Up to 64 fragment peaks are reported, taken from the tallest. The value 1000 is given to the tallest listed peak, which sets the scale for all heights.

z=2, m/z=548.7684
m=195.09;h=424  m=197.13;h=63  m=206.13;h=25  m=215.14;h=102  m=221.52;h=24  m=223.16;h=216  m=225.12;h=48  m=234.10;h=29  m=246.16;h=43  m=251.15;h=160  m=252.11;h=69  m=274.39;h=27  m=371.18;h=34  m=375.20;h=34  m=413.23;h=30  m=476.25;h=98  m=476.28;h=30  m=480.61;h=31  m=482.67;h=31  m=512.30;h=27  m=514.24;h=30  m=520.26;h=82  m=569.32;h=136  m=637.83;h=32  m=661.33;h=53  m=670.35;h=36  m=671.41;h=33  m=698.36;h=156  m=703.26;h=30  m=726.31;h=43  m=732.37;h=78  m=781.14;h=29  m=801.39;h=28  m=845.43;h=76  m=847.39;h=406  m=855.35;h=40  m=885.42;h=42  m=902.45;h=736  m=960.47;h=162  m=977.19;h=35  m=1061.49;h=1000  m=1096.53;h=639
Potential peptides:
1. GHGFEGVTHR (0.99)
PTMs: none
Monoisotopic mass: 1095.5210 Da
Intensity explained: 45%
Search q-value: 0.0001
Measured neutral mass: 1095.522 Da
Order not shown by the fragments: T8-R10
Fragment assignments: 413.23 y3, 512.30 y4, 569.32 y5, 698.36 y6, 845.43 y7, 902.45 y8, 520.26 y9^2+, 195.09 b2, 252.11 b3, 885.42 y8-NH3, 234.10 b3-H2O, 1096.53 p

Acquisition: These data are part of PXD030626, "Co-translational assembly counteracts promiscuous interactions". The specimen is from Saccharomyces cerevisiae. The sample: material: affinity pull-down eluate. Proteolysis: trypsin. MS used: Orbitrap Fusion Lumos. Fragments with a clear isotope pattern were recalculated as singly charged ions.